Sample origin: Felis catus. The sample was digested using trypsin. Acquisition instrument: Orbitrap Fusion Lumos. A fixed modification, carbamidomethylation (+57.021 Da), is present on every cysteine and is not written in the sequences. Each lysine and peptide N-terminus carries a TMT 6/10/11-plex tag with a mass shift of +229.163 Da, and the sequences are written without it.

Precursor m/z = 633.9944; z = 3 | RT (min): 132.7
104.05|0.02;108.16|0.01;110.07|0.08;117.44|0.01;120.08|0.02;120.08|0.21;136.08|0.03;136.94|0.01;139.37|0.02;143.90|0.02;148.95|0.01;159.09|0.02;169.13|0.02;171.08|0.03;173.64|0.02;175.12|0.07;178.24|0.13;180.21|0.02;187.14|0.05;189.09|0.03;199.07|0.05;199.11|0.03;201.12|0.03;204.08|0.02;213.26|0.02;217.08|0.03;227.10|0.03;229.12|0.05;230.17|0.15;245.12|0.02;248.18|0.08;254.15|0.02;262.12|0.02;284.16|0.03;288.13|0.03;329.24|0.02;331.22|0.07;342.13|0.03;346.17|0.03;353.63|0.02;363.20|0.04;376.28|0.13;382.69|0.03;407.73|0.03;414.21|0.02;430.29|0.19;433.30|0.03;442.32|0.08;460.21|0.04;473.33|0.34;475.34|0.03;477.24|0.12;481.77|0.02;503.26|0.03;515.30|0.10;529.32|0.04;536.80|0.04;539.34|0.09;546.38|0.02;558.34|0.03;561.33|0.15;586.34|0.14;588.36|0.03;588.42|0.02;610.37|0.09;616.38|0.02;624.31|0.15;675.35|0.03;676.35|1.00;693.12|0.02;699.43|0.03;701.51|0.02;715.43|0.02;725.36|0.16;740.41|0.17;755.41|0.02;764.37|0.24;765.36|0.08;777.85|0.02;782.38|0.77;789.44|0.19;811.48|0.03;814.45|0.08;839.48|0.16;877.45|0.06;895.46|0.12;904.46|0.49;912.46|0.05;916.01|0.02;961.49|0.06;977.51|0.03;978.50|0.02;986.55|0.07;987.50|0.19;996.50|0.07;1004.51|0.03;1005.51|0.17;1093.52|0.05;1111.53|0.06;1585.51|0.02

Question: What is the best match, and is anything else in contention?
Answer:
1. TVMDIDTLGTFNTSR: 99%

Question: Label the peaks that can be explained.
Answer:
| m/z | ion |
|---|---|
| 175.12 | y1 +R |
| 363.20 | y3 +TS |
| 477.24 | y4 +N |
| 624.31 | y5 +F |
| 725.36 | y6 +T |
| 782.38 | y7 +G |
| 895.46 | y8 +L |
| 996.50 | y9 +T |
| 1111.53 | y10 +D |
| 331.22 | b1 +T |
| 430.29 | b2 +V |
| 561.33 | b3 +M |
| 676.35 | b4 +D |
| 789.44 | b5 +I |
| 904.46 | b6 +D |
| 1005.51 | b7 +T |
| 245.12 | y2-NH3 |
| 346.17 | y3-NH3 |
| 460.21 | y4-NH3 |
| 764.37 | y7-H2O |
| 382.69 | y7-H2O^2 |
| 877.45 | y8-H2O |
| 978.50 | y9-H2O |
| 1093.52 | y10-H2O |
| 987.50 | b7-H2O |
| 977.51 | a7 |
| 171.08 | internal-TS-H2O |
| 189.09 | internal-TS |
| 199.07 | internal-DT-H2O |
| 201.12 | internal-DI-CO |
| 217.08 | internal-DT |
| 229.12 | internal-DI |
| 262.12 | internal-FN |
| 104.05 | imm(M) |
| 120.08 | imm(F) |
| 230.17 | tag ion |

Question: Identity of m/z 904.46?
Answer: The identity of the m/z 904.46 peak is b6: the first 6 residues (TVMDID), charge 1+.

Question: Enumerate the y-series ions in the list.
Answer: y1, y3, y4, y5, y6, y7, y8, y9 and y10.

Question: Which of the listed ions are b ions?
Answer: b1, b2, b3, b4, b5, b6 and b7.